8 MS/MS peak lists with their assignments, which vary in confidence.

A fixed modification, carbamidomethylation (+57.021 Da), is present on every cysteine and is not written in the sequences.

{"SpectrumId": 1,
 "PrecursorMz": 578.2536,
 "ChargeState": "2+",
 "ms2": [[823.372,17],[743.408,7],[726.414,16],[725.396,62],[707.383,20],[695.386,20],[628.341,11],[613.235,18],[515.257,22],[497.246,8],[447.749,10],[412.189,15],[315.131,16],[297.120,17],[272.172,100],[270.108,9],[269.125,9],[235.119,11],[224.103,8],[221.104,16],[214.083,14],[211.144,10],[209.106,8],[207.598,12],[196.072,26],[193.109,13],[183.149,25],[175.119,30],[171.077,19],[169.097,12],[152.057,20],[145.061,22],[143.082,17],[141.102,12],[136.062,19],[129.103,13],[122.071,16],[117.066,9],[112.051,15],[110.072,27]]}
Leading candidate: GSSTPLSSS[Phospho]PR - 85% / GSSTPLS[Phospho]SSPR - 10%
Too few site-determining ions to place the modification firmly.
Elemental formula: C43H75N14O21P; Stretches of unproven order: G1-S2, S3-T4, P5-L6, S7-S9
Peak annotations for the leading candidate: y2 272.17; y7-H3PO4 725.40; y1 175.12; PL-CO internal 183.15; b2 145.06; y5-H3PO4 515.26; y5 613.24; y7 823.37; b4-H2O 315.13; y7²⁺ 412.19; b3-H2O 214.08; y6-H3PO4 628.34; PL internal 211.14; a2 117.07

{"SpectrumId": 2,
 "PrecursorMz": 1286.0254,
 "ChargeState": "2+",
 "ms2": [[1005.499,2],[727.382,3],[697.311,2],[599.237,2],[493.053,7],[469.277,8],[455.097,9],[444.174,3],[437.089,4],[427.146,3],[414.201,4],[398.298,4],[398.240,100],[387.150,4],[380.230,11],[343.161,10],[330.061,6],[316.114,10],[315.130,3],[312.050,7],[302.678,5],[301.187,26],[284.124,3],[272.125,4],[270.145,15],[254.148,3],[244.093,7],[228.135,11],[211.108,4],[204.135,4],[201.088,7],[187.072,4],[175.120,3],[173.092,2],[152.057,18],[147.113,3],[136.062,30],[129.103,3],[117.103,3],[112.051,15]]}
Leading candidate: not identified

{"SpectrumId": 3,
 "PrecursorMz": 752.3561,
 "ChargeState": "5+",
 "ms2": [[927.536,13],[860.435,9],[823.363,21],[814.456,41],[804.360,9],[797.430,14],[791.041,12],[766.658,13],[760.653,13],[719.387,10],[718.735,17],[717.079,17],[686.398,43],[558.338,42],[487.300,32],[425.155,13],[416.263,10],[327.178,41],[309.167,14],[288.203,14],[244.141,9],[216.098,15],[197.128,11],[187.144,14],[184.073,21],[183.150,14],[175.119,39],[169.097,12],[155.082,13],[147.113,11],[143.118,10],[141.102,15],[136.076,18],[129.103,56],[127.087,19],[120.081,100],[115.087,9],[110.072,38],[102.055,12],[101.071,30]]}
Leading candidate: unknown

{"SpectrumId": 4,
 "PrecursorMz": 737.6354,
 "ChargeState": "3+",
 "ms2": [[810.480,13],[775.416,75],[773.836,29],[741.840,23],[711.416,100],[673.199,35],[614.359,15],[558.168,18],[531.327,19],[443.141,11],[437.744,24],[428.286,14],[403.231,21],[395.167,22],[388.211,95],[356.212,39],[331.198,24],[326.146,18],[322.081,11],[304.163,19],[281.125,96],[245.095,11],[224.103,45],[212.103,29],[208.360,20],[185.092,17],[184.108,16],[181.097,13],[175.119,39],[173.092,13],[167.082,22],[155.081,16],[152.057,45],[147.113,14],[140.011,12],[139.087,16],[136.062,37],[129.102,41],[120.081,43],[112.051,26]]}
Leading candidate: unidentified

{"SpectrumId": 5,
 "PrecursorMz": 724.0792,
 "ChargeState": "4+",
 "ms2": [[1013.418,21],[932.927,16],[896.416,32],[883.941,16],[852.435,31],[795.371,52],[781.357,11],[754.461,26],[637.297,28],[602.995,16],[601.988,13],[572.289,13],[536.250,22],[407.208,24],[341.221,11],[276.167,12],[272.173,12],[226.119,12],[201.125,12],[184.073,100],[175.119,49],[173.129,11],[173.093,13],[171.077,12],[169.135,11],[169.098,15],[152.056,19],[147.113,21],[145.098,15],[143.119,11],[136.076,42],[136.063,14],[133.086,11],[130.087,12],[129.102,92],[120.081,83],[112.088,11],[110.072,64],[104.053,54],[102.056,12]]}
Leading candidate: no reliable match

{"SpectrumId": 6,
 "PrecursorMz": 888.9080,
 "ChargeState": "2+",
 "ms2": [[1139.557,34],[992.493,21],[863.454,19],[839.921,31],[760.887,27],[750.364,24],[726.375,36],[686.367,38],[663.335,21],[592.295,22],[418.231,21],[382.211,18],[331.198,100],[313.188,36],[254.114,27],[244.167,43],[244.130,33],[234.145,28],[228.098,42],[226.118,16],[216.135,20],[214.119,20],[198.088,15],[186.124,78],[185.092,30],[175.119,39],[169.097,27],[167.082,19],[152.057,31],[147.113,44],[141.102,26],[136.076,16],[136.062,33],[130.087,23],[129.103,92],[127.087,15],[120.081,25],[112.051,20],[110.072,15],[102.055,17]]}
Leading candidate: SAS[Phospho]PSKFESLASSSPSK - 95%
Elemental formula: C72H118N19O31P; Stretches of unproven order: S1-S3, P4-K6, S9-L10
Peak annotations: y3 331.20; y1-H2O 129.10; y1 147.11; b3-H3PO4 228.10; y3-H2O 313.19; y14²⁺ 726.38; y11 1139.56; p-H3PO4²⁺ 839.92; PS internal 185.09; y2 234.15; y15-H3PO4²⁺ 760.89; imm(F) 120.08; y1-NH3 130.09; y6 592.30; y4 418.23; y10 992.49; y7 663.34; y2-H2O 216.14; PS-H2O internal 167.08; y9 863.45; imm(E) 102.06

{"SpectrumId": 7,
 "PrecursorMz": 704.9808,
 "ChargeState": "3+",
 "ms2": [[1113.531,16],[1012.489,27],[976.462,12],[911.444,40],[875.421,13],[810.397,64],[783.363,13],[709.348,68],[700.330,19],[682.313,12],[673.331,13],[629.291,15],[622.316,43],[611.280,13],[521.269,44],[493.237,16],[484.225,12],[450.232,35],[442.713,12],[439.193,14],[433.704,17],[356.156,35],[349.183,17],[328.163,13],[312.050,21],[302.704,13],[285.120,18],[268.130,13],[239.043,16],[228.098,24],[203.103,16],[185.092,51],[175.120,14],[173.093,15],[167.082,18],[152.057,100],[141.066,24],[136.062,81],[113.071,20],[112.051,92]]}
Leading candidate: S[Phospho]ASGATTAATTTTTTSTATSSR - 65% / SAS[Phospho]GATTAATTTTTTSTATSSR - 20% / SASGATT[Phospho]AATTTTTTSTATSSR - 5%
Too few site-determining ions to place the modification firmly.
Peak annotations for the leading candidate: y7 709.35; y8 810.40; TT-H2O internal 185.09; y5 521.27; y6 622.32; y9 911.44; b5-H3PO4 356.16; y4 450.23; y10 1012.49; b2-H3PO4 141.07; b3-H3PO4 228.10; b9-H3PO4 700.33; b4-H3PO4 285.12; y3 349.18; b2 239.04; y11 1113.53; TT internal 203.10; AT internal 173.09; b8-H3PO4 629.29; y1 175.12

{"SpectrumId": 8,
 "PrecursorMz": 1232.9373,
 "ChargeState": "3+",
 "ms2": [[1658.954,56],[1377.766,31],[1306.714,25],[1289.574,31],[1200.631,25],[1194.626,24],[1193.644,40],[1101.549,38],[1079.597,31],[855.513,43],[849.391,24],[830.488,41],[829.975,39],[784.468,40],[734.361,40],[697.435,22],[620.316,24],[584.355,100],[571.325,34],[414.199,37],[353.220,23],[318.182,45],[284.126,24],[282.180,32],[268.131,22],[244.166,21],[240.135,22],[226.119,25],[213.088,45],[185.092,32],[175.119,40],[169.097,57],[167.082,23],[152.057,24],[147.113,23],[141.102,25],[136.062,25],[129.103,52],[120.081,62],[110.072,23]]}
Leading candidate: no peptide assigned

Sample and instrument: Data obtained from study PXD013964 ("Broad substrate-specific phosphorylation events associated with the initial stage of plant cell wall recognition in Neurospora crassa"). Biological source: Neurospora crassa. Mycelia lysed, reduced, alkylated, trypsin digested, C18 desalted; 200 µg peptides enriched for phosphopeptides by Fe3+-NTA IMAC; label-free LC-MS/MS on Q Exactive (HF) for global and phospho-proteome.